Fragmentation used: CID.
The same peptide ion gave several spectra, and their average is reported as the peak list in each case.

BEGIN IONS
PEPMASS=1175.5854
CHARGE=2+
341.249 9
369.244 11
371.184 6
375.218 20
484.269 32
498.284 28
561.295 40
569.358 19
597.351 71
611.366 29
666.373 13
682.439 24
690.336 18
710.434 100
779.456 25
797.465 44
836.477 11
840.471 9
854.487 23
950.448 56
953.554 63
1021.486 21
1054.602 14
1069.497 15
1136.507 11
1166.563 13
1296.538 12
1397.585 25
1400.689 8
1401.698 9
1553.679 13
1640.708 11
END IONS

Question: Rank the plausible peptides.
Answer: IVGVDLISGVTC[Carbamidomethyl]DAPYEWLDK, probability 0.99

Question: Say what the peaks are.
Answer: a4 341.249 | b4 369.244 | internal VGVD 371.184 | y3 375.218 | b5 484.269 | y4 561.295 | a6 569.358 | b6 597.351 | a7 682.439 | y5 690.336 | b7 710.434 | b8-H2O 779.456 | b8 797.465 | b9-H2O 836.477 | b9 854.487 | y7 950.448 | b10 953.554 | y8 1021.486 | b11 1054.602 | y19++ 1069.497 | y9 1136.507 | p-H2O++ 1166.563 | y10 1296.538 | y11 1397.585 | b14 1400.689 | b14 isotope 1401.698 | y13 1553.679 | y14 1640.708

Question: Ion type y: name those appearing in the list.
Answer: y3, y4, y5, y7, y8, y9, y10, y11, y13, y14 and y19.

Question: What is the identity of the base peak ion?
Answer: What appears at m/z 710.434 is b7, namely the first 7 residues (IVGVDLI), charge 1+.